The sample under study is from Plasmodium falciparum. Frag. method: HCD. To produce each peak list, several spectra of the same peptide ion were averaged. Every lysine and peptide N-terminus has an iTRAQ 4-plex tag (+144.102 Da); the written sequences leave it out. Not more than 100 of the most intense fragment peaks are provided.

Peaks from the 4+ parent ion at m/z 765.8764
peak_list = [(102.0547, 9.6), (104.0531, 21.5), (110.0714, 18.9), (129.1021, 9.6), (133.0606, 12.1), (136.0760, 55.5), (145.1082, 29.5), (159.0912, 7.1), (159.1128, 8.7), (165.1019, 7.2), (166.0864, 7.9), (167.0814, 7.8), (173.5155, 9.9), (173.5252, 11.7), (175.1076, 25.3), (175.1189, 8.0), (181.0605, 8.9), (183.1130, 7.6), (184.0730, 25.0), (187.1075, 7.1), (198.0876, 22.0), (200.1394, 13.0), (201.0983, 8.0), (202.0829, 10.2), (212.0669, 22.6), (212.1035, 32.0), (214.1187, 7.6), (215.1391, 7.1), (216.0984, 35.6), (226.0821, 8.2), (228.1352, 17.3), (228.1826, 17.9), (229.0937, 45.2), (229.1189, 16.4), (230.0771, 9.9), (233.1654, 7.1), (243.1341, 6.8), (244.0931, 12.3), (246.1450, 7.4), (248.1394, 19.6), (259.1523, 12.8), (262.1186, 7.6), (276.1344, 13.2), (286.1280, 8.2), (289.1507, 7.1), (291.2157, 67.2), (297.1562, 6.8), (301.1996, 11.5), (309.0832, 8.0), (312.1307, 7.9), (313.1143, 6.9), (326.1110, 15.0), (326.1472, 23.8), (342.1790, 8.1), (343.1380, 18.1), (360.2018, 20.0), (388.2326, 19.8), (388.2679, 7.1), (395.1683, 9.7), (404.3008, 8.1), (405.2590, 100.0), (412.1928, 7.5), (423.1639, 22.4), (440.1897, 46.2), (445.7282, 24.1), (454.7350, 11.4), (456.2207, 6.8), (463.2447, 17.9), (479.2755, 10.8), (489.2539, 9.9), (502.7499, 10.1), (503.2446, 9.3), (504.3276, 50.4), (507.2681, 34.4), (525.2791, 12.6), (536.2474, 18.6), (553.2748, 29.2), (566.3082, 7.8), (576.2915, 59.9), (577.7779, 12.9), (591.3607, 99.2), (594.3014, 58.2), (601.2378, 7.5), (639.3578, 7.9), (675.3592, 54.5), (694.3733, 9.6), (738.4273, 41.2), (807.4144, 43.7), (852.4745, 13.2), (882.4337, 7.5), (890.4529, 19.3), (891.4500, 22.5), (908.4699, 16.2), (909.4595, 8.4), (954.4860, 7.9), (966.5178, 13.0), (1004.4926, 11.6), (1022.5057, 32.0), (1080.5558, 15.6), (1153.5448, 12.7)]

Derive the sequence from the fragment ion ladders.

Given a precursor m/z of 765.8764 and a charge of 4+, the neutral mass equals 3059.476 Da.

y series, read from the C-terminus, beginning at water plus a proton (19.018):
y1 291.2157: +272.1979 = K(+144.10)
y2 405.2590: +114.0433 = N
y3 504.3276: +99.0686 = V
y4 591.3607: +87.0331 = S
y5 738.4273: +147.0666 = F
y6 852.4745: +114.0472 = N
y7 966.5178: +114.0433 = N
y8 1080.5558: +114.0380 = N
From the last y ion to the whole peptide (MH+): 1979.93 = an open gap

b series, read from the N-terminus, beginning at a proton (1.007):
b1 259.1523: +258.1450 = N with the terminal +144.10
b2 360.2018: +101.0495 = T
b3 507.2681: +147.0663 = F
b4 594.3014: +87.0333 = S
b6 807.4144: +213.1130 = a gap that may be G + R, or N + V (this step gives no order)
b7 908.4699: +101.0555 = T
b8 1022.5057: +114.0358 = N
b9 1153.5448: +131.0391 = M

b 1153.5448 plus y 1080.5558 differs from the neutral mass plus two protons by 827.39 = an open gap

These singly charged ions give only part of the sequence: NTFS{213.1130}TNM{827.39}NNNFSVNK.

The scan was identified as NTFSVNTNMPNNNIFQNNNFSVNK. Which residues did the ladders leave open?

213.1130 Da is VN, whose residues add up to 213.111.
827.39 Da is PNNNIFQ, whose residues add up to 827.393.
Its calculated mass is 3059.476 Da, and the precursor gives 3059.476.

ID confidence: very strong
Annotation: imm(M) (104.05); whole tag (145.11); internal SV-28 (159.11); internal SV (187.11); internal NT-18 (198.09); internal NI-28 (200.14); internal NN-28 (201.10); internal PN (212.10); internal VN (214.12); internal NT (216.10); internal NI (228.14); internal NN (229.09); internal FQ-28 (248.14); b1 (259.15); internal NF (262.12); internal FQ (276.13); y1 (291.22); internal PNN (326.15); internal NNI (342.18); internal NNN (343.14); b2 (360.20); y2-17 (388.23); y2 (405.26); internal PNNN (440.19); internal NNNI (456.22); a3 (479.28); b3-18 (489.25); y3 (504.33); b3 (507.27); internal PNNNI (553.27); a4 (566.31); b4-18 (576.29); y4 (591.36); b4 (594.30); b5-18 (675.36); y5 (738.43); b6 (807.41); y6 (852.47); b7-18 (890.45); b7 (908.47); b7 M+1 (909.46); y15^2+ (954.49); y7 (966.52); b8-18 (1004.49); b8 (1022.51); y8 (1080.56); b9 (1153.54)